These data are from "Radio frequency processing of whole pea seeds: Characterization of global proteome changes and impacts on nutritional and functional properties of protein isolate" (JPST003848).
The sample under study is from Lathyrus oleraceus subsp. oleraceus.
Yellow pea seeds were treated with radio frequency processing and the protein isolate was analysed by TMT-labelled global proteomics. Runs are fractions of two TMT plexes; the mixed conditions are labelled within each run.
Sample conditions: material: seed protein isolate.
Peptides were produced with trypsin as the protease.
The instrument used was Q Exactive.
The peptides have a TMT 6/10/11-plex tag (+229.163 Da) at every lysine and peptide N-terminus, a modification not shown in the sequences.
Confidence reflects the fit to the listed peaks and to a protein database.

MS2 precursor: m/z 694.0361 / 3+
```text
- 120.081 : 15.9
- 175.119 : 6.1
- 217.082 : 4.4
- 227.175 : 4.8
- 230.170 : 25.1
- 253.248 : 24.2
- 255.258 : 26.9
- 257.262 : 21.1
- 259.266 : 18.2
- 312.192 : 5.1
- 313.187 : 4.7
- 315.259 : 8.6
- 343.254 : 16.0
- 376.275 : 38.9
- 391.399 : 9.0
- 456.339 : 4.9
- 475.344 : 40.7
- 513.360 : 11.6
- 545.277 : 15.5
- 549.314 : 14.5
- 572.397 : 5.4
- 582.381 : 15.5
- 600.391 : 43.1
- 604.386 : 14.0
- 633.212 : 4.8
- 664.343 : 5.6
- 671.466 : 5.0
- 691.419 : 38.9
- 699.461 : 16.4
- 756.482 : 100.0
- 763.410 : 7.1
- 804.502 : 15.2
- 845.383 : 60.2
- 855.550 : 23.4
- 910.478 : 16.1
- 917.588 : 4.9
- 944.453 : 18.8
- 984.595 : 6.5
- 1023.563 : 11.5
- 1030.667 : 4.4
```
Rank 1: DAEGQDVLLFVDNIFR (confidence 99%)
PTMs: only the fixed ones; Formula: C91[13C]4H147N22[15N]O29; Calculated mass: 2079.0840 Da; Mass error: +1.2 ppm; Order not fixed by the main ion series: D1-E3, G4-D6, N13-F15
Assignments:
120.081  imm(F)
175.119  y1
230.170  cleaved tag
545.277  b3
549.314  y4
664.343  y5
763.410  y6
845.383  b6
910.478  y7
944.453  b7
1023.563  y8
Apparently also in the isolation window: ILGSVGVEAEDSNIELLLSEVK/4 at m/z 693.90, with y1 376.275, b2 456.339, y2 475.344, b3 513.360, b4 600.391, y3 604.386, y4 691.419, b5 699.461, b6 756.482, y5 804.502, b7 855.550, y6 917.588, b8 984.595, y7 1030.667